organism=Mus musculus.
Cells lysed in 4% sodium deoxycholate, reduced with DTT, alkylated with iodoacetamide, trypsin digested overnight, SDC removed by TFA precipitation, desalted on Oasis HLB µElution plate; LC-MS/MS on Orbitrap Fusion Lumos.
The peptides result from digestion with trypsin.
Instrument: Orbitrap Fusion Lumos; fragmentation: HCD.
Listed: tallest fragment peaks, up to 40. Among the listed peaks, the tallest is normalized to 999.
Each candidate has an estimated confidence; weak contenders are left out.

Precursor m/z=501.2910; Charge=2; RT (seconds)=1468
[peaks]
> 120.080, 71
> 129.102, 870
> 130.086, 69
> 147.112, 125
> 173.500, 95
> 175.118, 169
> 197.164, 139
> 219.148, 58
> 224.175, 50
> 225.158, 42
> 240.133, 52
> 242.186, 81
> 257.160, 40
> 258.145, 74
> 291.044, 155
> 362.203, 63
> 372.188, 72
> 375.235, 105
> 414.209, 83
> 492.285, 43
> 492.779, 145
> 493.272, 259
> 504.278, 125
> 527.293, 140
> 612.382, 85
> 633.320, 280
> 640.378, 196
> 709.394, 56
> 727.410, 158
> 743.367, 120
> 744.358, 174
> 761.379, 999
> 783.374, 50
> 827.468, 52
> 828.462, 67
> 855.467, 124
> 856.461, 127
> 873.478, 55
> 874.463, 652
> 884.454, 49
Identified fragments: y1+ +K (147.11) | y3+ +SQ (362.20) | b3+ +RQE (414.21) | b4+ +L (527.29) | b5+ +L (640.38) | b6+ +S (727.41) | b7+ +Q (855.47) | y1-H2O+ (129.10) | y1-NH3+ (130.09) | y2-H2O+ (257.16) | y2-NH3+ (258.15) | y7-H2O+ (827.47) | b6-H2O+ (709.39) | a5+ (612.38) | precursor-H2O++ (492.29) | precursor-NH3++ (492.78)
Call: RQELLSQK
Estimated confidence: very strong
Modified residues: none
Formula: C42H76N14O14
Error: +0.9 ppm
Matched intensity: 36%
Bond coverage: 5 of 7
Measured neutral mass: 1000.567 Da
Order not shown by the fragments: R1-E3
Likely also present: KIQEESLR (2+), giving y1+ (175.12) | b2+ (242.19) | y3+ (375.24) | y4+ (504.28) | y5+ (633.32) | y6+ (761.38) | y7+ (874.46)